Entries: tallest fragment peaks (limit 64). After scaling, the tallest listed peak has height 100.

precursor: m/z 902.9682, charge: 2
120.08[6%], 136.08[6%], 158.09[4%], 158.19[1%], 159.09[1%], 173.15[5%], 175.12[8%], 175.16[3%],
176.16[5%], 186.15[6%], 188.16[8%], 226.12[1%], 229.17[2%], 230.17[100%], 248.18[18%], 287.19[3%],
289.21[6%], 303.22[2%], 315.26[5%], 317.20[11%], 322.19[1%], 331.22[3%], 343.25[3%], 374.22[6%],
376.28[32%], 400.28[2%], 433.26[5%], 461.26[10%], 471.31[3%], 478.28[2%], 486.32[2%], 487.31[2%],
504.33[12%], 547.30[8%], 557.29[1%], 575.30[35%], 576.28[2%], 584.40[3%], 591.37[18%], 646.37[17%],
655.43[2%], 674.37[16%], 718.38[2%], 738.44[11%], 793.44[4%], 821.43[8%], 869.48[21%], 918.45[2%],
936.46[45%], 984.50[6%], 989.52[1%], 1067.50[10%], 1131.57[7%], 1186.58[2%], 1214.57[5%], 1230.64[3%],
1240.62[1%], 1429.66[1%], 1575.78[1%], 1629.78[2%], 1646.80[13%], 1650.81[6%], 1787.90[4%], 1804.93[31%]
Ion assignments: imm F at 120.08, intact tag at 230.17, a1 at 289.21, b1 at 317.20, b2 at 374.22, y1 at 376.28, a3 at 433.26, b3 at 461.26, y2-H2O at 486.32, y2-NH3 at 487.31, y2 at 504.33, a4 at 547.30, b4-H2O at 557.29, b4 at 575.30, y3 at 591.37, a5 at 646.37, b5 at 674.37, y4 at 738.44, a6 at 793.44, b6 at 821.43, y5 at 869.48, b7-H2O at 918.45, b7 at 936.46, y6 at 984.50, b8 at 1067.50, y7 at 1131.57, a9 at 1186.58, b9 at 1214.57, y8 at 1230.64, b11 at 1429.66, prec at 1804.93
Putative peptide: (+229.16)-SGSNVFDMFSQK(+229.16) - almost certain, 99%
Mods: a TMT 6/10/11-plex tag on the N-terminus and a TMT 6/10/11-plex tag on K12
Error: -0.7 ppm
Matched intensity: 77%
Bond coverage: 11 of 11
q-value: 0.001
Observed mass: 1803.922 Da

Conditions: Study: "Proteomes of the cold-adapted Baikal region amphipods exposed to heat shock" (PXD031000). Conditions of this sample: organism: Eulimnogammarus cyaneus; material: whole body; mixed conditions: heat shock (24.6 °C, 24 h), control 6 °C before and after exposition, pooled reference. The proteins were cleaved with trypsin. Instrument = Q Exactive. These are deconvoluted peaks, so an ion of higher charge, the precursor included, can appear at its 1+ m/z.